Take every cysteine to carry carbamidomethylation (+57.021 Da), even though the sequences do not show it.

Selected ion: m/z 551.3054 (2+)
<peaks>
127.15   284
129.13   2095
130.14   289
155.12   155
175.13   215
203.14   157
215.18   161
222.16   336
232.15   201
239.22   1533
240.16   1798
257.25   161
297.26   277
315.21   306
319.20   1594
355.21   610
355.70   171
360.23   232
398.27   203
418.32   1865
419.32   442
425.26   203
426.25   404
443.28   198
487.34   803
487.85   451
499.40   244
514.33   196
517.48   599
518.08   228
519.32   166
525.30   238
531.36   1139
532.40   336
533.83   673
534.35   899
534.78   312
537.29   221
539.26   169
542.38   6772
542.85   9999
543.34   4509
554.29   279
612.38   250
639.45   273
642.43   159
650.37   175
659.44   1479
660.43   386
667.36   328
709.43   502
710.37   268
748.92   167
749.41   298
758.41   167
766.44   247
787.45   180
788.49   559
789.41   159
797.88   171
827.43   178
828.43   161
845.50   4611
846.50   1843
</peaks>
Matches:
1. QKGEQIVSGR [99%]
Elemental formula: C45H80N16O16 | Calculated monoisotopic mass: 1100.5938 Da | Backbone bonds with an ion: 9 of 9 | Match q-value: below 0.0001 | Species: Nitrosopumilus maritimus | Measured neutral mass: 1100.596 Da | Residues whose order the peaks leave open: none
Explained peaks:
m/z 175.13: y1
m/z 232.15: y2
m/z 319.20: y3
m/z 418.32: y4
m/z 531.36: y5
m/z 659.44: y6
m/z 788.49: y7
m/z 845.50: y8
m/z 487.34: y9^2
m/z 239.22: b2-H2O
m/z 240.16: b2-NH3
m/z 297.26: b3-NH3
m/z 425.26: b4-H2O
m/z 426.25: b4-NH3
m/z 554.29: b5-NH3
m/z 667.36: b6-NH3
m/z 766.44: b7-NH3
m/z 542.38: prec-H2O^2
m/z 419.32: y4 isotope
m/z 532.40: y5 isotope
m/z 660.43: y6 isotope
m/z 789.41: y7 isotope
m/z 846.50: y8 isotope

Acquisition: Species: Nitrosopumilus maritimus SCM1. The digest was prepared with trypsin. Measurements were performed with Orbitrap Fusion as the instrument. The fragment scans are low resolution (about ±0.5 m/z).